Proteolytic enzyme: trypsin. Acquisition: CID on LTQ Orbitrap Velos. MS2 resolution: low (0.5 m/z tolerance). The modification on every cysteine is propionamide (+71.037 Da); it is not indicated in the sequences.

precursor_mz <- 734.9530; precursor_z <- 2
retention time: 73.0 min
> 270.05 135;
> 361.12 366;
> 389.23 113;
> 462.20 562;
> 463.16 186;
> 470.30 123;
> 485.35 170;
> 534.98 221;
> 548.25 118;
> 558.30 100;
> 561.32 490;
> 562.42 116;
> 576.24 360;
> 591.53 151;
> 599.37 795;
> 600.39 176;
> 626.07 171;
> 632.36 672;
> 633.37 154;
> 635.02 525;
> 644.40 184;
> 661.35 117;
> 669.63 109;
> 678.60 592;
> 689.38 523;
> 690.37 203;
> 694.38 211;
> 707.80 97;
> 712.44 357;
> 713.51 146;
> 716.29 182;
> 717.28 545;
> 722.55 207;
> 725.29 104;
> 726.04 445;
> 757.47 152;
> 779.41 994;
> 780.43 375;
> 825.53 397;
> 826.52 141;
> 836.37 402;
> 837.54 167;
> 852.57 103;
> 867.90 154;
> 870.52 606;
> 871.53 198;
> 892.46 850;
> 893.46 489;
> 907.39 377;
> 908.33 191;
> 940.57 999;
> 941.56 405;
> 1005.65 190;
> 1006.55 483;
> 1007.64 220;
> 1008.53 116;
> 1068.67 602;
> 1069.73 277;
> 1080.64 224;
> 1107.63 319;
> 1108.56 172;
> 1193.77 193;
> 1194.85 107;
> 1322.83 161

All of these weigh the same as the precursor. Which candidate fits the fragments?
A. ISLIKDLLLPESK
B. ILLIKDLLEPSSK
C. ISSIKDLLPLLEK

C = ISSIKDLLPLLEK. The b and y ions that match come to 3 for A, 3 for B and 17 for C.

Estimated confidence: 0.99
Peak annotations:
270.05 → b(3)-H2O
389.23 → y(3)
485.35 → y(4)-NH3
534.98 → y(9)++
591.53 → y(10)++
599.37 → y(5)
600.39 → y(5) isotope
626.07 → y(11)-H2O++
635.02 → y(11)++
644.40 → b(6)
678.60 → y(12)++
712.44 → y(6)
713.51 → y(6) isotope
726.04 → parent-H2O++
757.47 → b(7)
825.53 → y(7)
826.52 → y(7) isotope
852.57 → b(8)-H2O
870.52 → b(8)
871.53 → b(8) isotope
940.57 → y(8)
941.56 → y(8) isotope
1068.67 → y(9)
1069.73 → y(9) isotope
1080.64 → b(10)
1193.77 → b(11)
1194.85 → b(11) isotope
1322.83 → b(12)